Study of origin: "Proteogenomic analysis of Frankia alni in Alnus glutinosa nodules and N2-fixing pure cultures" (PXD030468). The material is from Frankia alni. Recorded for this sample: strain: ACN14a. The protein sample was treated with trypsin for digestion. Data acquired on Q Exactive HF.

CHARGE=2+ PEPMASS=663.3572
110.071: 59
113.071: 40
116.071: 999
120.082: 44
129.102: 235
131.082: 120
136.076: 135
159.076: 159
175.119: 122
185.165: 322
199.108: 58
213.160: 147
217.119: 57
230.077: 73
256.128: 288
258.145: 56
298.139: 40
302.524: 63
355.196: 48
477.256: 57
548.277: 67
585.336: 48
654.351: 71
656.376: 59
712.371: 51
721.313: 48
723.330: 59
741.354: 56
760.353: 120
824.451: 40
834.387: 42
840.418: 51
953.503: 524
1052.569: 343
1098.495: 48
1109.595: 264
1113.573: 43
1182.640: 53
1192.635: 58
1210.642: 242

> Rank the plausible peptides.
LVTDRAPAEVGTP
Confidence: almost certain

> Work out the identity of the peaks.
116.07,y1
131.08,internal GT-CO
159.08,internal GT
185.17,a2
199.11,y2-H2O
213.16,b2
217.12,y2
256.13,y3-H2O
258.15,internal VGT
298.14,internal PAE
355.20,y4-H2O
477.26,b9 2+
548.28,y11-H2O 2+
585.34,b5
654.35,precursor-H2O 2+
656.38,b6
824.45,b8
953.50,b9
1052.57,b10
1109.60,b11
1192.64,b12-H2O
1210.64,b12

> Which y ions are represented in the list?
y1 and y2.

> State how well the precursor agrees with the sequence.
The calculated m/z equals 663.3566; accordingly, the error equals +0.9 ppm.

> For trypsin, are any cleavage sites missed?
1; cleavage was missed after R5.

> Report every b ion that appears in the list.
b2, b5, b6, b8, b9, b10, b11 and b12.